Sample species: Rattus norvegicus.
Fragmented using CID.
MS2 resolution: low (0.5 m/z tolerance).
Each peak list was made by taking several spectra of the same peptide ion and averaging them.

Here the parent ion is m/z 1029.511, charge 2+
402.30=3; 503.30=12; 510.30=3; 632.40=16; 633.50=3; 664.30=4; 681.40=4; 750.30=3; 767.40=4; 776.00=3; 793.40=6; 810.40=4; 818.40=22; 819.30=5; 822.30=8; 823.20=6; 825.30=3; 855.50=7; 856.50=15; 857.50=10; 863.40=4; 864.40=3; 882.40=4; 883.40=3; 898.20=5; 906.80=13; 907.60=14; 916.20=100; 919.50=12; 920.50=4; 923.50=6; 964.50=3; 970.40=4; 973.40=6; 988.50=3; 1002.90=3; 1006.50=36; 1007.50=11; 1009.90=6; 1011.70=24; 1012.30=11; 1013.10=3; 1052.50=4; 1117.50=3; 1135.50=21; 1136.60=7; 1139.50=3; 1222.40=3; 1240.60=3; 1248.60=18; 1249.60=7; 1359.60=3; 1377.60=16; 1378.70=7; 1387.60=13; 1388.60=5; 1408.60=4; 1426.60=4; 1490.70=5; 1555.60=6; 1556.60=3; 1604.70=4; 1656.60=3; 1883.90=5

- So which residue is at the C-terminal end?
  R, that is, arginine.

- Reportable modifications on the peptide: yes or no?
  No reportable modification.

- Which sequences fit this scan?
  LNPENLELESTWETNIR
ID confidence: 99%

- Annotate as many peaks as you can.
  402.30 → y3
503.30 → y4
632.40 → y5
633.50 → y5 M+1
664.30 → b6-NH3
681.40 → b6
793.40 → b7-NH3
810.40 → b7
818.40 → y6
819.30 → y6 M+1
916.20 → y15²⁺
919.50 → y7
920.50 → y7 M+1
923.50 → b8
988.50 → y8-H2O
1006.50 → y8
1007.50 → y8 M+1
1052.50 → b9
1117.50 → y9-H2O
1135.50 → y9
1136.60 → y9 M+1
1139.50 → b10
1240.60 → b11
1248.60 → y10
1249.60 → y10 M+1
1359.60 → y11-H2O
1377.60 → y11
1378.70 → y11 M+1
1408.60 → b12-H2O
1426.60 → b12
1490.70 → y12
1555.60 → b13
1556.60 → b13 M+1
1604.70 → y13
1883.90 → b16

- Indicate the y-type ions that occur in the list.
  y3, y4, y5, y6, y7, y8, y9, y10, y11, y12, y13 and y15.

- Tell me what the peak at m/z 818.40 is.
  Peak at m/z 818.40, assigned y6: the last 6 residues (WETNIR), charge 1+.

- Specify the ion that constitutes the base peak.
  The peak at m/z 916.20 belongs to y15²⁺, i.e. the last 15 residues (PENLELESTWETNIR), charge 2+.

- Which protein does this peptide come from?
  Myocilin (Myoc, Q9R1J4), residues 404 to 420.